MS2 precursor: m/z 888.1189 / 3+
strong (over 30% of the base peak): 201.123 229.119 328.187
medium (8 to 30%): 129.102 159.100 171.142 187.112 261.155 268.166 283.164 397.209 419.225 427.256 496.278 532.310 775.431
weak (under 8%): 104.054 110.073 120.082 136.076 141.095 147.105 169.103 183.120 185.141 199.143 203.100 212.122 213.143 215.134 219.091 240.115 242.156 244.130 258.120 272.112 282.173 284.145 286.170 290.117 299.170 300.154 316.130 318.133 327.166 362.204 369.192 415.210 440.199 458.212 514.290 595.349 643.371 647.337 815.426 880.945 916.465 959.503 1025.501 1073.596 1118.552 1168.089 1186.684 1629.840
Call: DLVVSVMSAMGEEQINAIKDIGTKN, probability 0.99
Molecular formula: C112H192N30O40S2 | Monoisotopic mass: 2661.3354 Da | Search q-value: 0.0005 | Precursor neutral mass: 2661.335 Da | Residues whose order the peaks leave open: D1-L2, M7-S8, G11-Q14, N16-I18, K24-N25
Fragment matches: 104.05 imm M; 199.14 internal VV; 201.12 a2+; 229.12 b2+; 244.13 y2-NH3+; 261.16 y2+; 290.12 internal MSA; 299.17 internal INA; 328.19 b3+; 362.20 y3+; 419.23 y4+; 427.26 b4+; 496.28 b5-H2O+; 514.29 b5+; 532.31 y5+; 595.35 b6-H2O+; 647.34 y6+; 775.43 y7+; 815.43 y15++; 880.95 y16++; 916.47 y17++; 1025.50 y19++; 1073.60 y10+; 1118.55 y21++; 1168.09 y22++; 1186.68 y11+; 1629.84 y15+

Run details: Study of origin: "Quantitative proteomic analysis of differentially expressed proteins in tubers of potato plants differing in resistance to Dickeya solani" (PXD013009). The analysed material came from Solanum tuberosum. Lyophilized tuber tissue solubilized in ammonium bicarbonate/SDS, acetone precipitated, Lys-C and trypsin digested; nanoACQUITY BEH C18 nano-LC (5-35% acetonitrile, 180 min) coupled to Q Exactive, data-dependent MS/MS. Conditions of this sample: material: tuber tissue. Peptides were produced with trypsin as the protease. MS instrument: Q Exactive.